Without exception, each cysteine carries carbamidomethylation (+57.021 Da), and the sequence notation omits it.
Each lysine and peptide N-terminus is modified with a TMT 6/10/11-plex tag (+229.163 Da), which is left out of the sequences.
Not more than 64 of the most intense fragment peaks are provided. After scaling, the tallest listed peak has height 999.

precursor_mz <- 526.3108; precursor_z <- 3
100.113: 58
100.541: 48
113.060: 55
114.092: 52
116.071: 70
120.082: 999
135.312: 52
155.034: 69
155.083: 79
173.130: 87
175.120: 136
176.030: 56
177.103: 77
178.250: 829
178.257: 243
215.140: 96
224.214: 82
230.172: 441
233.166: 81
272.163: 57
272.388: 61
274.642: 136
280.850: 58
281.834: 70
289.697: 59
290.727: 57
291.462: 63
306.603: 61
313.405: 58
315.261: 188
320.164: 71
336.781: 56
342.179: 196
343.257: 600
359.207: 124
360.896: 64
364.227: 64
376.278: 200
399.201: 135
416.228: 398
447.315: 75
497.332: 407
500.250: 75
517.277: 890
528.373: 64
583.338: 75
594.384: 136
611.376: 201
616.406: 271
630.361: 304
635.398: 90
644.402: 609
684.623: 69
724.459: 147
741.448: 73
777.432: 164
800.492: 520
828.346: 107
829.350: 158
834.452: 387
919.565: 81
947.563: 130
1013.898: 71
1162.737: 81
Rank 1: IPGFVGFITGPSR - confident
Molecular formula: C72[13C]4H118N17[15N]O18
Cleavages seen: 10 of 12
Protein: LUD domain-containing protein (Dhaf_3084, B8G046)
Observed mass: 1575.911 Da
Peak annotations: 175.12: y1, 359.21: y3, 416.23: y4, 517.28: y5, 630.36: y6, 777.43: y7, 834.45: y8, 343.26: b1, 497.33: b3, 644.40: b4, 800.49: b6, 947.56: b7, 342.18: y3-NH3, 399.20: y4-NH3, 500.25: y5-NH3, 315.26: a1, 616.41: a4, 919.57: a7, 155.08: PG internal, 215.14: IT internal, 272.16: ITG internal, 120.08: Imm-F, 230.17: cleaved tag

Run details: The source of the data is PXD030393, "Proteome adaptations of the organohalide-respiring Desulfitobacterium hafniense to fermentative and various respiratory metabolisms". Material from Desulfitobacterium hafniense DCB-2 was analysed. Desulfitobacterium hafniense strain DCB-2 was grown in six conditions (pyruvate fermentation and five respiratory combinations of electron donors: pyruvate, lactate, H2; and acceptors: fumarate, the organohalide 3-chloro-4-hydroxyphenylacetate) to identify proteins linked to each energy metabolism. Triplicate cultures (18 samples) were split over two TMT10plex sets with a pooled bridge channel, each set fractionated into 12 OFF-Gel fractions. The peptides result from digestion with trypsin. Data were collected with HCD fragmentation on Orbitrap Fusion Lumos.